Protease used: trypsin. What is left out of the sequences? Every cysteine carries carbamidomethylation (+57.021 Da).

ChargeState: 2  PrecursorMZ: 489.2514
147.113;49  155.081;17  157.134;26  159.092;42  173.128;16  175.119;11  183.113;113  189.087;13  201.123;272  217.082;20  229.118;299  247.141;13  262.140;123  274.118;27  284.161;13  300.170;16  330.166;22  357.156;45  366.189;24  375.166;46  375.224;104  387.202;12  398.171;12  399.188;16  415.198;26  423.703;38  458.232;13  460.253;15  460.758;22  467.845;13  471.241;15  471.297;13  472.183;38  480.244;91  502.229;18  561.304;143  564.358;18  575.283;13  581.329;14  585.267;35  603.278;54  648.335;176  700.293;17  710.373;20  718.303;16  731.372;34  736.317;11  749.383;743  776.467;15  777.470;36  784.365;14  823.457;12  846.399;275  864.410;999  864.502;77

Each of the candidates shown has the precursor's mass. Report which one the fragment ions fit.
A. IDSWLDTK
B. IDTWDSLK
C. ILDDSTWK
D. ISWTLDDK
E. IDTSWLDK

Candidate E: IDTSWLDK. Totals of matched b and y ions: 5 for A, 7 for B, 2 for C, 5 for D and 10 for E.

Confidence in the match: confident
Fragment matches:
y1	147.113
imm W	159.092
internal TS	189.087
a2	201.123
internal DT	217.082
b2	229.118
y2	262.140
internal SW	274.118
internal WL	300.170
b3	330.166
internal TSW-H2O	357.156
y6-H2O^2	366.189
internal TSW	375.166
y3	375.224
internal SWL	387.202
b4-H2O	399.188
internal WLD	415.198
y7-H2O^2	423.703
prec-H2O^2	480.244
internal SWLD	502.229
y4	561.304
a5	575.283
b5-H2O	585.267
b5	603.278
y5	648.335
y6-H2O	731.372
y6	749.383
y7-H2O	846.399
y7	864.410